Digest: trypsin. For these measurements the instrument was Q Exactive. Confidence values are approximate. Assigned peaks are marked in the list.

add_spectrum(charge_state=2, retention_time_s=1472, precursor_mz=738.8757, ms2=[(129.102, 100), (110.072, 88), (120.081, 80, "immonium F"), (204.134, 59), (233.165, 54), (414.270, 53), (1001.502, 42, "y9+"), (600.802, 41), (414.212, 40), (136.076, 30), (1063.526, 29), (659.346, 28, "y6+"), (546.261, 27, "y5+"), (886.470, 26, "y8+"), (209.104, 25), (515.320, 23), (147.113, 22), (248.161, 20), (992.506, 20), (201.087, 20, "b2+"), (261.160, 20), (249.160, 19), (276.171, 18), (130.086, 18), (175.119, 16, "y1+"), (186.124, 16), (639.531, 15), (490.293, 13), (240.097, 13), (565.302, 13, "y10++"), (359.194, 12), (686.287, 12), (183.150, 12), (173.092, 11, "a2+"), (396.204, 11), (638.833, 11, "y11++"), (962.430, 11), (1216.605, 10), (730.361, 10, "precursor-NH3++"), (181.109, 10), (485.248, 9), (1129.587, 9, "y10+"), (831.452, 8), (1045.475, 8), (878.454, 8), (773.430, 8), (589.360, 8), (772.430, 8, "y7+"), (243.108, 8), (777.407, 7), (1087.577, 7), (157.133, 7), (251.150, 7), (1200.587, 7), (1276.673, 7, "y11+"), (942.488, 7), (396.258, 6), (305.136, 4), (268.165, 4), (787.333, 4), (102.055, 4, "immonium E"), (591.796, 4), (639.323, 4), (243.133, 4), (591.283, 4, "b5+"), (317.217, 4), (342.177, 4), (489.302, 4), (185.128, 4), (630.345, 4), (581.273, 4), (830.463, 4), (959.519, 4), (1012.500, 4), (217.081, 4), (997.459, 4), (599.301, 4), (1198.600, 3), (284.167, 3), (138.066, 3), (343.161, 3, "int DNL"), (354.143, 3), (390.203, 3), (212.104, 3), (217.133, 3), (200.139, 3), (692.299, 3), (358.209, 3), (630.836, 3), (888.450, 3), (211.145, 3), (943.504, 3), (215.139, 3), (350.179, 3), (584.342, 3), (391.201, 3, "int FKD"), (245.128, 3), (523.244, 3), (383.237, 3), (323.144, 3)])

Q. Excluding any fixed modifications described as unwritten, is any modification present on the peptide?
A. No, nothing to report.

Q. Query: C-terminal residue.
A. R, that is, arginine.

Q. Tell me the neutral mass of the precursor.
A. 1475.737 Da, the result of (m/z minus 1.00728) times 2.

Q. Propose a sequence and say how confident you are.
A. AEFKDNLLGEANR
Confidence: 99%
Runners-up: n/a